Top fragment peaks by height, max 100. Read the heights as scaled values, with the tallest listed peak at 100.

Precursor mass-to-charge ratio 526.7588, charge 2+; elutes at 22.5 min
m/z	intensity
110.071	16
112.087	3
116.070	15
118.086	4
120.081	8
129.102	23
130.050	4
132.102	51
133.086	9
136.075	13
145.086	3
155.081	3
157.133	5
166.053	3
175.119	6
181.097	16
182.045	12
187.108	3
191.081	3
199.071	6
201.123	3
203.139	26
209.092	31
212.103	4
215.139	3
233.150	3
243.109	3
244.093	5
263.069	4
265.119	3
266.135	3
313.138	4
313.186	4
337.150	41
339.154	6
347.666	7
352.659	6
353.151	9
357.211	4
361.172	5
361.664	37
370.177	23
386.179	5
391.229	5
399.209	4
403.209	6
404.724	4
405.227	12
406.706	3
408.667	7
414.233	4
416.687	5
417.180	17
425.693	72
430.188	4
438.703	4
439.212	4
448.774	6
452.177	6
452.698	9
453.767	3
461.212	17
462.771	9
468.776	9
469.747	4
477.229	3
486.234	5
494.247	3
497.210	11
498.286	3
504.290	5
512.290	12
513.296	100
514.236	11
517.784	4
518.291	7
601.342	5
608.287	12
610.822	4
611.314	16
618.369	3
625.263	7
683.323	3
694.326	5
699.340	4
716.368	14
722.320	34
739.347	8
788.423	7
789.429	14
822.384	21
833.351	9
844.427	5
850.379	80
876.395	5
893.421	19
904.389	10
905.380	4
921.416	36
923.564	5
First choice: [Gln->pyro-Glu]-QPQDRNQAL, probability 99%
PTMs: cyclisation to pyroglutamate on the N-terminus; Elemental formula: C43H69N15O16; Precursor error: -1.5 ppm; Explained intensity: 55%; Bond coverage: 6 of 8; Source protein: RAS protein activator like-3 (RASAL3, Q86YV0); Location: 874-882; Measured neutral mass: 1051.503 Da; Order not shown by the fragments: Q1-P2, R5-N6
What each peak is: {"112.087": "R-NH3 immonium", "132.102": "y1", "181.097": "a2", "191.081": "b2-H2O", "203.139": "y2", "209.092": "b2", "243.109": "internal NQ", "244.093": "internal QD", "313.186": "y3-H2O", "337.150": "b3", "352.659": "b6-H2O 2+", "353.151": "b6-NH3 2+", "361.664": "b6 2+", "386.179": "internal DRN", "399.209": "internal RNQ", "416.687": "b7-H2O 2+", "417.180": "b7-NH3 2+", "425.693": "b7 2+", "452.177": "b4", "452.698": "b8-NH3 2+", "461.212": "b8 2+", "514.236": "internal QDRN", "601.342": "y5", "694.326": "a6", "699.340": "y6-NH3", "716.368": "y6", "722.320": "b6", "739.347": "internal PQDRNQ", "822.384": "a7", "833.351": "b7-NH3", "844.427": "y7", "850.379": "b7", "893.421": "a8", "904.389": "b8-NH3", "921.416": "b8"}

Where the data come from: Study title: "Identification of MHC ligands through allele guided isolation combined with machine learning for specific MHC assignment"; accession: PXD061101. organism=Homo sapiens. No protease was added before measurement. Mass spectrometer: Q Exactive. Fragmentation method: HCD.